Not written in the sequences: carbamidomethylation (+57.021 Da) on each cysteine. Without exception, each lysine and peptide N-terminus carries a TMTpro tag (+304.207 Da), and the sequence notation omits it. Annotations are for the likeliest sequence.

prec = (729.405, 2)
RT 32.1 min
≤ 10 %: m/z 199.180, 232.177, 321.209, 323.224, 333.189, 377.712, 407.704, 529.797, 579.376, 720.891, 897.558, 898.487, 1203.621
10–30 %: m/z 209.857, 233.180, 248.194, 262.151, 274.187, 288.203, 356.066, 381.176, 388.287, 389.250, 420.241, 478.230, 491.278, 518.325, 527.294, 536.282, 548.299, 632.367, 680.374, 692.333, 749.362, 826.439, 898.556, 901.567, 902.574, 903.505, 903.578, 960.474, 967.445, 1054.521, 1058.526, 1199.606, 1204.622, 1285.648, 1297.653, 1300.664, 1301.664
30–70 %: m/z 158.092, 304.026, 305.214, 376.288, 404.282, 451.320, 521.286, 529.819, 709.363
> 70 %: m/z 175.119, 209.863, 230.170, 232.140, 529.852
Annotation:
ion	m/z
intact tag	305.214
a1	376.288
b1	404.282
y1	451.320
b2	518.325
y2	579.376
b3	632.367
p-NH3 2+	720.891
y4	826.439
y6	1054.521
Suggested sequence: VNNSCQK - probable, 90%
Calculated monoisotopic mass: 1456.7953 Da | Share of listed intensity explained: 18% | Bond coverage: 5 of 6 | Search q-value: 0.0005 | Residues whose order the peaks leave open: S4-C5

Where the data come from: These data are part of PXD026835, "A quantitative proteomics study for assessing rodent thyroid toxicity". Species sampled: Rattus norvegicus. Experimental condition: strain: Wistar (RjHan:WI), male; material: liver; fraction: 2. The proteins were cleaved with trypsin. Instrument used: Q Exactive HF. Fragmentation used: HCD.